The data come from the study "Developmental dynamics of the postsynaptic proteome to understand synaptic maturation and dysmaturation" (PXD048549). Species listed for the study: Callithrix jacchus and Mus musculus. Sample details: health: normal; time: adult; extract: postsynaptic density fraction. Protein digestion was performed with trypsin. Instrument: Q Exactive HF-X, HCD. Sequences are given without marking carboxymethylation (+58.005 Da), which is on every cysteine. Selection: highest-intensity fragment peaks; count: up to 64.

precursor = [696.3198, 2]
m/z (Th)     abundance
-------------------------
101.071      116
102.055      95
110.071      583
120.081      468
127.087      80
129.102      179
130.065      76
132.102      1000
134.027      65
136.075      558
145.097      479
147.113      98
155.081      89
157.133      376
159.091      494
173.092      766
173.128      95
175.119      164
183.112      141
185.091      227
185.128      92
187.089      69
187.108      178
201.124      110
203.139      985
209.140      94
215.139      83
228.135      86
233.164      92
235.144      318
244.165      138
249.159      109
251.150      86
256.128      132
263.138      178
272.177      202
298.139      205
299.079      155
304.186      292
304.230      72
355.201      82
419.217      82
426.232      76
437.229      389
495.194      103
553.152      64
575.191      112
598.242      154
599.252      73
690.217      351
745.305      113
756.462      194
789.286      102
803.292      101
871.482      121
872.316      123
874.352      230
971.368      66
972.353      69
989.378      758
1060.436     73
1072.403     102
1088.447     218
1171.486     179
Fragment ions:
102.06 → E immonium
110.07 → H immonium
120.08 → F immonium
132.10 → y1
145.10 → internal TA-CO
155.08 → internal TA-H2O
159.09 → W immonium
173.09 → internal TA
173.13 → internal VT-CO
183.11 → internal VT-H2O
185.13 → y2-H2O
201.12 → internal VT
203.14 → y2
251.15 → internal IH
272.18 → a2
299.08 → internal HC
304.19 → y3
419.22 → b3-H2O
437.23 → b3
495.19 → b7++
575.19 → internal HCFE
598.24 → b4
745.31 → b5
874.35 → b6
971.37 → b7-H2O
989.38 → b7
1088.45 → b8
1171.49 → b9-H2O
Best candidate: WIHCFEDVTAI (prob. 99%)
Modifications: only the fixed ones; Monoisotopic mass: 1390.6227 Da; Error: +1.7 ppm; Cleavages seen: 8 of 10; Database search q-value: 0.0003; Measured neutral mass: 1390.625 Da; Specificity: one end was not made by the enzyme; Order taken from the database: W1-H3